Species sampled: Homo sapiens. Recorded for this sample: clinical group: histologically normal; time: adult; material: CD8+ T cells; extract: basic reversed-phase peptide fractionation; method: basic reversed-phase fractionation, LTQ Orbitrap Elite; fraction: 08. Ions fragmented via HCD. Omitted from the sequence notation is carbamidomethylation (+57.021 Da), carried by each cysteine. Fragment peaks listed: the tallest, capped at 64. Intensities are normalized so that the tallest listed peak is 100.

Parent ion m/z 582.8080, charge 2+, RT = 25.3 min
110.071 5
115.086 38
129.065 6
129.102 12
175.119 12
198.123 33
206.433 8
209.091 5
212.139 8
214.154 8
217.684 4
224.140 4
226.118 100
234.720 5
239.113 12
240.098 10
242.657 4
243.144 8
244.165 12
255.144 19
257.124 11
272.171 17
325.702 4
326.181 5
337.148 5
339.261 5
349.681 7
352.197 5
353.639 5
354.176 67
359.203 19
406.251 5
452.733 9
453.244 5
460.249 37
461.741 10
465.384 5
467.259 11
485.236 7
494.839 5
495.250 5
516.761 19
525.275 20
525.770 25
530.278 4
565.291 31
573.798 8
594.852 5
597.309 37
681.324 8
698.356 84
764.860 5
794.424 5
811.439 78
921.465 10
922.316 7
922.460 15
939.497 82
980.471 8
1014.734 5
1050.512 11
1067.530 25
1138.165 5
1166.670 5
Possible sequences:
1) PQQITHTSPR - 99%
PTMs: none
Formula: C49H81N17O16
Theoretical neutral mass: 1163.6047 Da
Error: -2.8 ppm
Share of listed intensity explained: 68%
Protein match: Histone deacetylase complex subunit SAP130 (SAP130, Q9H0E3)
Organism: Homo sapiens
Fragment annotation:
- H immonium, 110.071
- y1, 175.119
- a2, 198.123
- b2-NH3, 209.091
- b2, 226.118
- TH internal, 239.113
- y2-NH3, 255.144
- QQ internal, 257.124
- y2, 272.171
- a3, 326.181
- b3-NH3, 337.148
- y6++, 349.681
- ITH internal, 352.197
- b3, 354.176
- y3, 359.203
- ITHT internal, 453.244
- y4, 460.249
- y8-NH3++, 461.741
- b4, 467.259
- y9-H2O++, 525.275
- y9-NH3++, 525.770
- parent-H2O++, 573.798
- y5, 597.309
- y6-NH3, 681.324
- y6, 698.356
- y7, 811.439
- y8, 939.497